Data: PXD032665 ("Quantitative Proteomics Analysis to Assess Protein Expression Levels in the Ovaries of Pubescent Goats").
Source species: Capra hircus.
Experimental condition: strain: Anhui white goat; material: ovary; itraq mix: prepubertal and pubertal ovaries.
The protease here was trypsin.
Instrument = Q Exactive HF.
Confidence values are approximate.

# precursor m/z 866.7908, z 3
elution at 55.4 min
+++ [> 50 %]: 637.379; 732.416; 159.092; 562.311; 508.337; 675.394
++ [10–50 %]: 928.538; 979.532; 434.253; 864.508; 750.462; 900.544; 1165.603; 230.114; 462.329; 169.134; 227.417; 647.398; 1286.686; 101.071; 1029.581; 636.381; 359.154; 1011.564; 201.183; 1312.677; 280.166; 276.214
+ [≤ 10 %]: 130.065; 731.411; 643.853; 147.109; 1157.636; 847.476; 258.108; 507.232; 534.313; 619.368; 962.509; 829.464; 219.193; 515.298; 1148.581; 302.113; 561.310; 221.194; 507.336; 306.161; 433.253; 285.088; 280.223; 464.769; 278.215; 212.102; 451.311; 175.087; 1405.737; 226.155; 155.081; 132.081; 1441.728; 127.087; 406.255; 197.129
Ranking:
1. [+304.2054]-EQLGPVTQEFWDNLE[+57.0215]K[+304.2054] (prob. 0.90)
Mods: an iTRAQ 8-plex tag on the N-terminus, carbamidomethylation on E15 and an iTRAQ 8-plex tag on K16
Molecular formula: C103[13C]14H180N28[15N]2O36
Monoisotopic mass: 2597.3587 Da
Error: -3.1 ppm
Cleavages seen: 15 of 15
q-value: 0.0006
Precursor neutral mass: 2597.351 Da
Residues whose order the peaks leave open: none
Peak identities: 451.31 -> y1, 637.38 -> y2, 750.46 -> y3, 864.51 -> y4, 979.53 -> y5, 1165.60 -> y6, 1312.68 -> y7, 1441.73 -> y8, 434.25 -> b1, 562.31 -> b2, 675.39 -> b3, 732.42 -> b4, 829.46 -> b5, 928.54 -> b6, 1029.58 -> b7, 1157.64 -> b8, 1286.69 -> b9, 619.37 -> y2-H2O, 847.48 -> y4-NH3, 962.51 -> y5-NH3, 1148.58 -> y6-NH3, 1011.56 -> b7-H2O, 406.26 -> a1, 534.31 -> a2, 647.40 -> a3, 900.54 -> a6, 127.09 -> GP-CO internal, 155.08 -> GP internal, 169.13 -> PV-CO internal, 197.13 -> PV internal, 212.10 -> TQ-H2O internal, 230.11 -> TQ internal, 258.11 -> QE internal, 302.11 -> WD internal, 359.15 -> TQE internal, 101.07 -> immonium Q, 159.09 -> immonium W